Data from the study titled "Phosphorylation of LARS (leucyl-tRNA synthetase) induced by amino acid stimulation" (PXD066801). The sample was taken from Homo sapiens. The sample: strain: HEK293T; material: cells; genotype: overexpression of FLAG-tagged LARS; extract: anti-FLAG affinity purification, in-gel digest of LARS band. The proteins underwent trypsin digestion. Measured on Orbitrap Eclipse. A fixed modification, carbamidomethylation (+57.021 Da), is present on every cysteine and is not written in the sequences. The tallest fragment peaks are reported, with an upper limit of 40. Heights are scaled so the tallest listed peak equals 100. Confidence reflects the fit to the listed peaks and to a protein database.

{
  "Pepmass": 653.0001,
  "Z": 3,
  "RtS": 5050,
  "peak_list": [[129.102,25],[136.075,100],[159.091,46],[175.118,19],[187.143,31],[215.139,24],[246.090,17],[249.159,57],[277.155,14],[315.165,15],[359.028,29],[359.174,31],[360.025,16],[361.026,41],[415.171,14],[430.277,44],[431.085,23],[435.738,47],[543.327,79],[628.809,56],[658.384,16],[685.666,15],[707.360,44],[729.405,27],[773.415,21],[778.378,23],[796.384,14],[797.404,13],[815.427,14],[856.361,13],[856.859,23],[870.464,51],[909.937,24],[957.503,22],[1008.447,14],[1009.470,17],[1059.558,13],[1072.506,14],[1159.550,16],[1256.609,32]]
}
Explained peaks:
628.809  y12++
870.464  y8
435.738  y8++
430.277  y4
1256.609  y12
957.503  y9
773.415  y7
175.118  y1
1159.550  y11
658.384  y6
315.165  b4
1072.506  y10
Proposed peptides:
* GTGVVTSVPSDSPDDIAALR 0.99
Chemical formula: C82H137N23O32 | Error: -0.8 ppm | Source protein: Leucine--tRNA ligase, cytoplasmic (LARS1, Q9P2J5) | Protein positions: 385-404 | Species: Homo sapiens | Measured neutral mass: 1955.978 Da